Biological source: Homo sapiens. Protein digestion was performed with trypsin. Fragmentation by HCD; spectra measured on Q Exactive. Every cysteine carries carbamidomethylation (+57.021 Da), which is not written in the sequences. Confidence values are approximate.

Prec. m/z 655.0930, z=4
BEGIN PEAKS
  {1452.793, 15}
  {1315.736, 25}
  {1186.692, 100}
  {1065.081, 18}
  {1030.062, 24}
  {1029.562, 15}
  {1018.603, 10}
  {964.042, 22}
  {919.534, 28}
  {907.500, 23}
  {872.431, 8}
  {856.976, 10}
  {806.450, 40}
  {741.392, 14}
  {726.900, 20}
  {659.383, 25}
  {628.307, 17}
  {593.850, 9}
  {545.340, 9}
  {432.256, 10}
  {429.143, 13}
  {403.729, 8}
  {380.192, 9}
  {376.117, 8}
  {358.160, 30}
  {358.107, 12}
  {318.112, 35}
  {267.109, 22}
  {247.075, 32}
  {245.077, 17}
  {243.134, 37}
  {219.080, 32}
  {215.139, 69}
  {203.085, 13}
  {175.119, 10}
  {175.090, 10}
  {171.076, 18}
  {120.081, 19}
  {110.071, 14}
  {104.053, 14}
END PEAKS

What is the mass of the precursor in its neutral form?
In daltons, 2616.343, from (m/z − 1.00728) × 4.

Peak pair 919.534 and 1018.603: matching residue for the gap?
Peak-to-peak difference 99.069; matches valine (V), residue mass 99.068.

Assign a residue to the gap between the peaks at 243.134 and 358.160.
Delta = 115.026; match: aspartate (D) (residue mass 115.027).

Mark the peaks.
imm M = 104.053; imm H = 110.071; imm F = 120.081; internal MA-CO = 175.090; y1 = 175.119; internal MA = 203.085; a2 = 215.139; internal DM-CO = 219.080; b2 = 243.134; internal ED = 245.077; internal DM = 247.075; internal HE = 267.109; internal DMA = 318.112; internal EDM-H2O = 358.107; b3 = 358.160; internal EDM = 376.117; internal LHE = 380.192; y6++ = 403.729; y3 = 432.256; y4 = 545.340; y10++ = 593.850; y5 = 659.383; y12++ = 726.900; y6 = 806.450; y14++ = 856.976; y15++ = 907.500; y7 = 919.534; y16++ = 964.042; y8 = 1018.603; y17++ = 1029.562; y17++ isotope = 1030.062; y18++ = 1065.081; y10 = 1186.692; y11 = 1315.736; y12 = 1452.793

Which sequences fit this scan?
IEDMAMLTFLHEPAVLFNLKER
Reliability: near certain
Other contenders: none found

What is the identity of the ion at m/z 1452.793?
m/z 1452.793 is due to y12, that is, the last 12 residues (HEPAVLFNLKER), charge 1+.